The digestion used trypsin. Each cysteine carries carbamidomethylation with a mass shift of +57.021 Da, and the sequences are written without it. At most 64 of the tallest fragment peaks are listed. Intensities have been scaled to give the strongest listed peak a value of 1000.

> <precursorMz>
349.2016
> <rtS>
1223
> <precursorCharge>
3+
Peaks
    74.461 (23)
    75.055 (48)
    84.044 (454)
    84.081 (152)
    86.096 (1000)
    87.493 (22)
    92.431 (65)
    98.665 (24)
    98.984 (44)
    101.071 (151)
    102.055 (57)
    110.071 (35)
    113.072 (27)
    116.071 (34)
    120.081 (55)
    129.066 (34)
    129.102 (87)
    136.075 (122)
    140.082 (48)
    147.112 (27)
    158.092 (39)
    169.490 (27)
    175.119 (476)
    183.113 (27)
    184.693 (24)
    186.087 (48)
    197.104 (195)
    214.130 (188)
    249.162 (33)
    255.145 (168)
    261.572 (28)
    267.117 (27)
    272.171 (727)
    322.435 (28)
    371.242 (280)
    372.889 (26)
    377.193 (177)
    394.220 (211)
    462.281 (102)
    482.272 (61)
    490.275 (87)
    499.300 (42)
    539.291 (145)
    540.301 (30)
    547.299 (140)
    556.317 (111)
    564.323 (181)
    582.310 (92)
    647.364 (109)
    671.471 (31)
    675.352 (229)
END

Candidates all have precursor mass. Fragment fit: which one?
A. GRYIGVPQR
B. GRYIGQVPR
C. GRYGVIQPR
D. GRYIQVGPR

Best fit: B

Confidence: near certain, 99%
Identified fragments: 175.119 = y1, 272.171 = y2, 371.242 = y3, 499.300 = y4, 556.317 = y5, 214.130 = b2, 377.193 = b3, 490.275 = b4, 547.299 = b5, 675.352 = b6, 158.092 = y1-NH3, 255.145 = y2-NH3, 482.272 = y4-NH3, 539.291 = y5-NH3, 197.104 = b2-NH3, 462.281 = a4, 647.364 = a6, 186.087 = int GQ, 84.044 = imm(Q-NH3), 86.096 = imm(L/I), 101.071 = imm(Q), 136.075 = imm(Y)